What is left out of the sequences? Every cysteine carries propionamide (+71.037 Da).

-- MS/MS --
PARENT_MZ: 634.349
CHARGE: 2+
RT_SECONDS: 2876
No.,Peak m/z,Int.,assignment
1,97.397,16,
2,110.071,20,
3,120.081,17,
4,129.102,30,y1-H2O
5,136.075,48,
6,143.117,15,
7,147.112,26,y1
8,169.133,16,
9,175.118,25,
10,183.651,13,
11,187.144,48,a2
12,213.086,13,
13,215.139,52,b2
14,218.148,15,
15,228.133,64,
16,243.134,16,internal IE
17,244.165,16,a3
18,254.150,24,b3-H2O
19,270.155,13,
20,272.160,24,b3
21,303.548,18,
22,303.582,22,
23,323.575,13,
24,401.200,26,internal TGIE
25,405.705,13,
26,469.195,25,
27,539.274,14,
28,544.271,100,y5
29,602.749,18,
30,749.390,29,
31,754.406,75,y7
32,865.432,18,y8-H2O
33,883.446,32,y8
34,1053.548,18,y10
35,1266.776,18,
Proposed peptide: ITGIEPLPGENK, firm, 99%
Modified residues: none
Molecular formula: C56H94N14O19
Monoisotopic mass: 1266.6820 Da
Cleavages seen: 6 of 11
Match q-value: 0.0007
From protein: WD repeat-containing protein 44 (WDR44, Q9XSC3)
Location: 744-755
Taxon: Bos taurus
Residues whose order the peaks leave open: I1-T2, P6-L7, P8-N11

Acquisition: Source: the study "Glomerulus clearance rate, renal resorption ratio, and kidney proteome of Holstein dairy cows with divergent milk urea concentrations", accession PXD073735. Material from Bos taurus was analysed. The sample: strain: German Holstein; material: kidney cortex and medulla; medium: total mixed ration, 15% crude protein. Peptides were generated by digestion with trypsin. The peptides were measured on Q Exactive HF.